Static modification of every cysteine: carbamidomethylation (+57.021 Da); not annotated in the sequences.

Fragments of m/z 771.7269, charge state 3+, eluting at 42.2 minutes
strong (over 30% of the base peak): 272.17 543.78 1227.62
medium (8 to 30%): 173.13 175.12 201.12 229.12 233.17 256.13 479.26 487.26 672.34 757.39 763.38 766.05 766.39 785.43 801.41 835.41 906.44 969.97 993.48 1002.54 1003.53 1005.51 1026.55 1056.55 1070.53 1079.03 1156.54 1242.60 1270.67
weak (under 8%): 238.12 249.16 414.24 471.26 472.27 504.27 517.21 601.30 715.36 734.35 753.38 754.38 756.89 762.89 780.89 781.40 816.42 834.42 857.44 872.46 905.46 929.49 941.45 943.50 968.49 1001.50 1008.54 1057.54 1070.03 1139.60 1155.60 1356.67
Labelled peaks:
175.12	y1
504.27	y4
801.41	y7
479.26	y8++
543.78	y9++
1005.51	y18++
1079.03	y19++
472.27	b4
601.30	b5
672.34	b6
785.43	b7
1227.62	b11
1356.67	b12
756.89	b13++
905.46	b16++
969.97	b17++
1070.03	b19++
1070.53	y19-NH3++
766.05	precursor-NH3+++
173.13	int VT-CO
201.12	int VT
229.12	int EV
766.39	precursor-NH3+++ isotope
Suggested sequence: RFPAEALPMVDERPAEEVTR
Certainty: 0.99
Close rivals: n/a
Formula: C100H161N29O32S | Error: +0.2 ppm | Share of listed intensity explained: 50% | Bond coverage: 12 of 19 | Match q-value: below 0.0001 | From protein: Adenylate cyclase (FRAAL6555, Q0RBK6) | Protein's organism: Frankia alni | Neutral mass: 2312.159 Da

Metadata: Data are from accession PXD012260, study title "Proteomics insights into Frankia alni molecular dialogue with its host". The sample under study is from Frankia alni ACN14a. Recorded for this sample: strain: ACN14a. The proteins were cleaved with trypsin. Instrument for these spectra: Q Exactive.